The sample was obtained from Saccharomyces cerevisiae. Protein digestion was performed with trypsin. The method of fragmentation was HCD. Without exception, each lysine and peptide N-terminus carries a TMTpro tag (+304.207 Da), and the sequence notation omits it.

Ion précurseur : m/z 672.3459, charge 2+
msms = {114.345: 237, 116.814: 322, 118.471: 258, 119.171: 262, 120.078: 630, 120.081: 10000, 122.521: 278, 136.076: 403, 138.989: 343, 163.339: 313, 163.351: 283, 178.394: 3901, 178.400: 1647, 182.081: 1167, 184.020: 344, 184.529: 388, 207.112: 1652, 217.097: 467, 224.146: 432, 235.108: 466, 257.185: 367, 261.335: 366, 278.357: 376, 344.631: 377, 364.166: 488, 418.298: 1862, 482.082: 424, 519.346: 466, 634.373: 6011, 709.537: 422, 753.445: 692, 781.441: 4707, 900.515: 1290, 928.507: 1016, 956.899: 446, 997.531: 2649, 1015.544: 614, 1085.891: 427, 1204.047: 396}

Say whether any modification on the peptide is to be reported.
Nope.

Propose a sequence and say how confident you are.
ITDFFSFY, probability 0.99

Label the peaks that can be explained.
y1+ +Y 182.081, b1+ +I 418.298, b2+ +T 519.346, b3+ +D 634.373, b4+ +F 781.441, b5+ +F 928.507, b6+ +S 1015.544, b6-H2O+ 997.531, a4+ 753.445, a5+ 900.515, internal FS-CO 207.112, internal FS-H2O 217.097, internal FS 235.108, imm F 120.081, imm Y 136.076

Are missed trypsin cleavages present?
Zero missed sites.

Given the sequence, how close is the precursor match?
The calculated m/z is 672.3458, so the error is +0.2 ppm.